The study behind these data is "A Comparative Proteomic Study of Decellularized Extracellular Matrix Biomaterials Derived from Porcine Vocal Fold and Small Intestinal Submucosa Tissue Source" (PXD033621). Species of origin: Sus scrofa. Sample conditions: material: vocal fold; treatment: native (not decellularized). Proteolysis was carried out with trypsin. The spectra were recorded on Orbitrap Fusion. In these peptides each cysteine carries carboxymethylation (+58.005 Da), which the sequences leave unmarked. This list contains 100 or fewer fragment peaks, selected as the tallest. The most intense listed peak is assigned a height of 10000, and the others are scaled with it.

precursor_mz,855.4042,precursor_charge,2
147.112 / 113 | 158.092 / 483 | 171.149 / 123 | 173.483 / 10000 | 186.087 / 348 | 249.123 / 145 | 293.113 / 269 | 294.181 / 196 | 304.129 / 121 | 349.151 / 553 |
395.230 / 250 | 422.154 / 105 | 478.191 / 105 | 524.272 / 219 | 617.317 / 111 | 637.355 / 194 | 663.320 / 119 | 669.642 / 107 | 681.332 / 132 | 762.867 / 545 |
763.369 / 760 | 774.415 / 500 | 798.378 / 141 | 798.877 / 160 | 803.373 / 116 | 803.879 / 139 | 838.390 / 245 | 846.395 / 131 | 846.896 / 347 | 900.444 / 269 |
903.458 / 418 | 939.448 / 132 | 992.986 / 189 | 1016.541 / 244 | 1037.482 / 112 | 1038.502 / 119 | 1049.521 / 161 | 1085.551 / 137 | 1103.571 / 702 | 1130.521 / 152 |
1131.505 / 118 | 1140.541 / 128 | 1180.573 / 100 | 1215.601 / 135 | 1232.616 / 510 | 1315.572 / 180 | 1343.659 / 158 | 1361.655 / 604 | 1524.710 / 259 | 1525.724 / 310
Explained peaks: y1 +K at 147.112 | y2 +F at 294.181 | y3 +T at 395.230 | y4 +E at 524.272 | y5 +L at 637.355 | y6 +H at 774.415 | y7 +E at 903.458 | y8 +L at 1016.541 | y9 +S at 1103.571 | y10 +E at 1232.616 | y11 +E at 1361.655 | y11^2 at 681.332 | y12 +Y at 1524.710 | y12^2 at 762.867 | y13^2 +A at 798.378 | b2 +NA at 186.087 | b3 +Y at 349.151 | b4 +E at 478.191 | b11 at 1315.572 | y9-H2O at 1085.551 | y10-NH3 at 1215.601 | y11-H2O at 1343.659 | a2 at 158.092 | prec-H2O^2 at 846.395 | prec-NH3^2 at 846.896 | internal YEE at 422.154 | y12^2 isotope at 763.369 | y13^2 isotope at 798.877 | y12 isotope at 1525.724
Sequences that fit:
1. NAYEESLEHLETFK (confidence 99%)
PTMs: none | Chemical formula: C76H112N18O27 | Calculated mass: 1708.7944 Da | Share of listed intensity explained: 41% | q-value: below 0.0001 | Measured neutral mass: 1708.794 Da | Stretches of unproven order: none